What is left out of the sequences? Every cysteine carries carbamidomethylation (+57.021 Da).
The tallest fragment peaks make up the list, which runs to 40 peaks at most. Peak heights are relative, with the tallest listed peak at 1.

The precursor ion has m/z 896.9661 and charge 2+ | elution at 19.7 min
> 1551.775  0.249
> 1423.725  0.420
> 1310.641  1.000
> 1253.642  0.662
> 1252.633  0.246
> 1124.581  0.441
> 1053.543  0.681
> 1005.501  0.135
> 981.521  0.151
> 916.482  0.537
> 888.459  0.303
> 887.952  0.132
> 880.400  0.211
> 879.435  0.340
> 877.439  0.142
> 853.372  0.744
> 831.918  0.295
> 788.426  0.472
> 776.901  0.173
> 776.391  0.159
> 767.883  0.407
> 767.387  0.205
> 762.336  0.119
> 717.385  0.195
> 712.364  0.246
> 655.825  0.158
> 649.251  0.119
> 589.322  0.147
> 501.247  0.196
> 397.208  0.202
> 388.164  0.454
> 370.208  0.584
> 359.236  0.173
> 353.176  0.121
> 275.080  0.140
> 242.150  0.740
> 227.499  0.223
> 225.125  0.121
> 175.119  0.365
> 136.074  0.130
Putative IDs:
1. LQQLGEAHQAQTEALR (confidence 0.99)
Molecular formula: C75H125N25O26; Explained intensity: 72%; Cleavages seen: 12 of 15; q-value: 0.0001; Protein's organism: Bos taurus
Ion assignments:
* 175.119 = y1
* 225.125 = b2-17
* 242.150 = b2
* 353.176 = b3-17
* 359.236 = y3
* 370.208 = b3
* 589.322 = y5
* 655.825 = y12^2
* 712.364 = y13^2
* 717.385 = y6
* 767.387 = y14-18^2
* 767.883 = y14-17^2
* 776.391 = y14^2
* 788.426 = y7
* 831.918 = y15-17^2
* 877.439 = b8
* 887.952 = p-18^2
* 888.459 = p-17^2
* 916.482 = y8
* 1005.501 = b9
* 1053.543 = y9
* 1124.581 = y10
* 1253.642 = y11
* 1310.641 = y12
* 1423.725 = y13
* 1551.775 = y14

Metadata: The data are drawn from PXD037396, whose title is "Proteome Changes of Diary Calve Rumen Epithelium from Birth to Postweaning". In terms of species, the sample is from Bos taurus. The sample: strain: Holstein; material: rumen epithelium. Peptides were produced with trypsin as the protease. Precursors were fragmented using HCD; instrument: Q Exactive HF.